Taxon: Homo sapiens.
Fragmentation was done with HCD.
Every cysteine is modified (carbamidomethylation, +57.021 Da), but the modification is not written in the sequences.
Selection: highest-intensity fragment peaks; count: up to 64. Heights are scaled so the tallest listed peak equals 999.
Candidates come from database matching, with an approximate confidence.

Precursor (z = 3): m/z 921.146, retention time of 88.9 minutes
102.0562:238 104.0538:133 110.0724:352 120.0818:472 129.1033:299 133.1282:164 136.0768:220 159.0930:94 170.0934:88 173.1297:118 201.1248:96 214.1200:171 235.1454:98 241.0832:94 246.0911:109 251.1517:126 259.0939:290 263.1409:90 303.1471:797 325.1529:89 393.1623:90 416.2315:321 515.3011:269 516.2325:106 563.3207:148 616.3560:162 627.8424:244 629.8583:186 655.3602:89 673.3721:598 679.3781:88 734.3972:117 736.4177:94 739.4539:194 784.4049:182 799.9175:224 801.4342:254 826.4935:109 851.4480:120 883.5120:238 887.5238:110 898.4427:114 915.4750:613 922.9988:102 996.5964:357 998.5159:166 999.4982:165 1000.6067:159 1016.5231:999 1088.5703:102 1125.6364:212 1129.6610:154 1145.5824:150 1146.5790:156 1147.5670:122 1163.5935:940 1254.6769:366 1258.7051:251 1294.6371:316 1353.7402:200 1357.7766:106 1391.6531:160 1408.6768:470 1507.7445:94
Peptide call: KLGVNNISGIEEVNMFTNQGTVIHF
Certainty: secure
Mods: none | Elemental formula: C122H193N33O38S | Bond coverage: 16 of 24 | Species: Homo sapiens | Neutral mass: 2760.416 Da | Order taken from the database: K1-I7, S8-G9, H24-F25
Interpreted peaks: [(102.0562, "imm E"), (104.0538, "imm M"), (110.0724, "imm H"), (120.0818, "imm F"), (173.1297, "IS-CO internal"), (201.1248, "IS internal"), (214.1200, "VN internal"), (241.0832, "EE-H2O internal"), (246.0911, "NM internal"), (251.1517, "IH internal"), (259.0939, "EE internal"), (303.1471, "y2"), (393.1623, "NMF internal"), (416.2315, "y3"), (515.3011, "y4"), (563.3207, "b11++"), (616.3560, "y5"), (627.8424, "b12++"), (655.3602, "y6-H2O"), (673.3721, "y6"), (734.3972, "b14++"), (739.4539, "b7"), (784.4049, "y7-NH3"), (799.9175, "b15++"), (801.4342, "y7"), (883.5120, "b9"), (898.4427, "y8-NH3"), (915.4750, "y8"), (996.5964, "b10"), (998.5159, "y9-H2O"), (999.4982, "y9-NH3"), (1016.5231, "y9"), (1125.6364, "b11"), (1145.5824, "y10-H2O"), (1146.5790, "y10-H2O isotope"), (1163.5935, "y10"), (1254.6769, "b12"), (1294.6371, "y11"), (1353.7402, "b13"), (1391.6531, "y12-NH3"), (1408.6768, "y12"), (1507.7445, "y13")]